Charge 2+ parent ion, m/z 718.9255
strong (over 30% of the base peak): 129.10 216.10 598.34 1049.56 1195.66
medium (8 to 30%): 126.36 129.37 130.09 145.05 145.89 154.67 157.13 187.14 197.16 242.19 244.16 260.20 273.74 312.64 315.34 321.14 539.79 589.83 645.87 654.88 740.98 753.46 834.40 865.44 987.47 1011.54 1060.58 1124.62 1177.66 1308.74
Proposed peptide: KIAIEEHKEVIK
Est. probability: 0.99
Mods: none
Elemental formula: C65H113N17O19
Theoretical neutral mass: 1435.8399 Da
Matched intensity: 60%
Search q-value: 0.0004
From protein: C4-type zinc ribbon domain-containing protein (Fjoh_0234, A5FNF0)
Protein's organism: Flavobacterium johnsoniae
Observed mass: 1435.836 Da
Matched peaks:
y2: 260.20
y6: 753.46
y8: 1011.54
y9: 1124.62
y10: 1195.66
y10++: 598.34
y11: 1308.74
y11++: 654.88
b2: 242.19
b9++: 539.79
b10: 1177.66
b11++: 645.87
y1-H2O: 129.10
y1-NH3: 130.09
y10-NH3++: 589.83
b9-H2O: 1060.58

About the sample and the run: Species sampled: Flavobacterium johnsoniae UW101. Sample conditions: strain: UW101; extract: SDS-PAGE gel bands, trypsin digest. Digestion protease: trypsin. Run on Orbitrap Fusion Lumos.